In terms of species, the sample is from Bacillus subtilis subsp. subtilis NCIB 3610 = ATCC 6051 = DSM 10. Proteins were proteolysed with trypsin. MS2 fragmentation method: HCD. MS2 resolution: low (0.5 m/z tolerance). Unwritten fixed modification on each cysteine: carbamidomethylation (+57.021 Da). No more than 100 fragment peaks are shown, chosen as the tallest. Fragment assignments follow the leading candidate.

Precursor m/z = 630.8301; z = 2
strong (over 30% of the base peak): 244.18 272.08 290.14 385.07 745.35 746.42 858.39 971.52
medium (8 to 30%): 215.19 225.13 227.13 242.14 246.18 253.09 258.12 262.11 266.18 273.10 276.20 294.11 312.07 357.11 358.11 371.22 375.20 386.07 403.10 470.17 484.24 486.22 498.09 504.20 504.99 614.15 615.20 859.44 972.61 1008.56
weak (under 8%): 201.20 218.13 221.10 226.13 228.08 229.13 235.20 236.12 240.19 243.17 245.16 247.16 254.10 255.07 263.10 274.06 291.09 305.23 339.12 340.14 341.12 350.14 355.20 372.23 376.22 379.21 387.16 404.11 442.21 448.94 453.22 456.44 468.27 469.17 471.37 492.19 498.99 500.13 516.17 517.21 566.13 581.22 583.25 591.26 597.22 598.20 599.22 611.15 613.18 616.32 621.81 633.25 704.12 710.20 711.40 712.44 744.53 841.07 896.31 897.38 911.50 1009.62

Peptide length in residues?
A total of 10 residues.

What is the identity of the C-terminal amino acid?
K, that is, lysine.

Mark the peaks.
745.35: y6, 385.07: b3-H2O, 272.08: b2-H2O, 858.39: y7, 290.14: b2, 971.52: y8, 746.42: y6 iso1, 357.11: y3-H2O, 403.10: b3, 504.20: y4, 375.20: y3, 258.12: y2-H2O, 615.20: y5-NH3, 859.44: y7 iso1, 972.61: y8 iso1, 276.20: y2, 498.09: b4-H2O, 486.22: y4-H2O or y8++, 386.07: b3-H2O iso1, 262.11: a2, 516.17: b4, 376.22: y3 iso1, 404.11: b3 iso1, 498.99: b4-H2O iso1, 616.32: y5-NH3 iso1

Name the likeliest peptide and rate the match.
#1 ECLILQEVEK (0.99)

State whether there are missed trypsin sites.
None were missed.

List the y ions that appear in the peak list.
y2, y3, y4, y6, y7 and y8.

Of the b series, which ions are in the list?
b2, b3 and b4.

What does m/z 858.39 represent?
m/z 858.39 corresponds to y7, i.e. the last 7 residues (ILQEVEK), charge 1+.